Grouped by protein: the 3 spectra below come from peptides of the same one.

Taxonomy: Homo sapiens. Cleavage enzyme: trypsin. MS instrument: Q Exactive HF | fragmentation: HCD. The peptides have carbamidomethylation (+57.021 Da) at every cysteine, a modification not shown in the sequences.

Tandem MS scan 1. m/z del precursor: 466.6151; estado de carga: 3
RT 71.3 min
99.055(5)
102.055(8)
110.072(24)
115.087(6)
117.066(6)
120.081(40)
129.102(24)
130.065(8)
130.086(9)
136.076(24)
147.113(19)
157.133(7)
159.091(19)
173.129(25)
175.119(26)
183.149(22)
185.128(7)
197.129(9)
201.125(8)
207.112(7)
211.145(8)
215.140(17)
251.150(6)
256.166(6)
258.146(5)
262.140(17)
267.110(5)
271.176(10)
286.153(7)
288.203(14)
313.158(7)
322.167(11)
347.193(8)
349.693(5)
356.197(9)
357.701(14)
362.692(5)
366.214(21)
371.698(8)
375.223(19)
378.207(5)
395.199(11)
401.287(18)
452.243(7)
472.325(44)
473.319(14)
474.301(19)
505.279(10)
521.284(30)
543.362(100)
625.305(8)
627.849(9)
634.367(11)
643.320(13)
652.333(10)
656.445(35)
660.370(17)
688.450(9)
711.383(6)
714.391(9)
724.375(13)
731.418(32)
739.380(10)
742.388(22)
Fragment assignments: {"y1 +R": 175.119, "y2 +L": 288.203, "y3 +L": 401.287, "y4 +A": 472.325, "y5 +A": 543.362, "y6 +I": 656.445, "b5": 643.320, "b5++": 322.167, "b6 +V": 742.388, "b6++": 371.698, "y2-NH3": 271.176, "b5-H2O": 625.305, "b5-H2O++": 313.158, "b6-H2O": 724.375, "b6-H2O++": 362.692, "a6": 714.391, "internal IA-CO": 157.133, "internal TV-CO": 173.129, "internal IA": 185.128, "internal TV": 201.125, "internal IAA": 256.166, "internal HE": 267.110, "immonium E": 102.055, "immonium H": 110.072, "immonium F": 120.081}
Possible identities:
* KFHETVIAALLR: confident, 99%

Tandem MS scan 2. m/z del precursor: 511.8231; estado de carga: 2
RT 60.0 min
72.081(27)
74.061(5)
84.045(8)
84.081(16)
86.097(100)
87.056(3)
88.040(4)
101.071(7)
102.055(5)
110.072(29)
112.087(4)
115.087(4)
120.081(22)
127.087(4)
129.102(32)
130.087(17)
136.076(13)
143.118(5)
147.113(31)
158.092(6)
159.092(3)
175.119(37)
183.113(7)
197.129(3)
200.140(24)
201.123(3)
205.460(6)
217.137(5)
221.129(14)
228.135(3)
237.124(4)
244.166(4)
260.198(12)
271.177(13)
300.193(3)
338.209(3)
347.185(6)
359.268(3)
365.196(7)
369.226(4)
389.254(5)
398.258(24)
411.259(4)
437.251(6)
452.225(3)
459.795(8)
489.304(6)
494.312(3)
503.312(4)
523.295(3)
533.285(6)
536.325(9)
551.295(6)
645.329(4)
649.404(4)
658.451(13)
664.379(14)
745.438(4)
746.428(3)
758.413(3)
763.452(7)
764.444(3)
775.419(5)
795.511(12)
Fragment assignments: {"y1 +K": 147.113, "y2 +I": 260.198, "y3 +V": 359.268, "y6 +SVL": 658.451, "y7 +H": 795.511, "y7++": 398.258, "b2 +NL": 228.135, "b3 +H": 365.196, "b4 +S": 452.225, "b5 +V": 551.295, "b6 +L": 664.379, "b7 +V": 763.452, "y1-H2O": 129.102, "y1-NH3": 130.087, "y7-H2O++": 389.254, "b3-H2O": 347.185, "b5-H2O": 533.285, "b7-H2O": 745.438, "b7-NH3": 746.428, "a1": 87.056, "a2": 200.140, "parent-NH3++": 503.312, "internal SVL": 300.193, "internal LHSV": 437.251, "immonium V": 72.081, "immonium K-NH3": 84.081, "immonium L/I": 86.097, "immonium H": 110.072}
Possible identities:
* NLHSVLVIK: confident, 99%

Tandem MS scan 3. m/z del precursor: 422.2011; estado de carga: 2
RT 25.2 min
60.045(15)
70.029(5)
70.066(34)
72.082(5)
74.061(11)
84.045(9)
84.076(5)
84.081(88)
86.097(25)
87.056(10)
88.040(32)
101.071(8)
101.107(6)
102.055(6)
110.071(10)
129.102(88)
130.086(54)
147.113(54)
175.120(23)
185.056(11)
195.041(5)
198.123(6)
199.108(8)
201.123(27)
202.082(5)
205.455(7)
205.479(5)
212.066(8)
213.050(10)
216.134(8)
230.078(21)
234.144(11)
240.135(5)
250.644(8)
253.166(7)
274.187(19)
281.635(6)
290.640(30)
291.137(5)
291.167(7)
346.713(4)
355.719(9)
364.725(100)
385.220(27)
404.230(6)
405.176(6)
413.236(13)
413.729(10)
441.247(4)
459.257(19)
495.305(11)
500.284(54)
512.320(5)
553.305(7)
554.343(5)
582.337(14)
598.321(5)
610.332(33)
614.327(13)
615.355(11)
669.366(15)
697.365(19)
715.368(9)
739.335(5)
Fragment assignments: {"y1 +R": 175.120, "y2 +V": 274.187, "y4 +PE": 500.284, "y4++": 250.644, "y5 +N": 614.327, "b2 +DN": 230.078, "y3-H2O": 385.220, "b2-H2O": 212.066, "b2-NH3": 213.050, "a1": 88.040, "a2": 202.082, "immonium P": 70.066, "immonium V": 72.082, "immonium E-H2O": 84.045, "immonium N": 87.056, "immonium E": 102.055}
Possible identities:
* DNNPEVR: fairly confident, 90%

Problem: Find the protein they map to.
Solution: Ran-binding protein 6 (RANBP6, O60518).

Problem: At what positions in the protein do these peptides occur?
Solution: KFHETVIAALLR (445-456), NLHSVLVIK (496-504), DNNPEVR (924-930).

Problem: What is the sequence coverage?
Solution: Coverage by residue: 28 of 1105 (3%).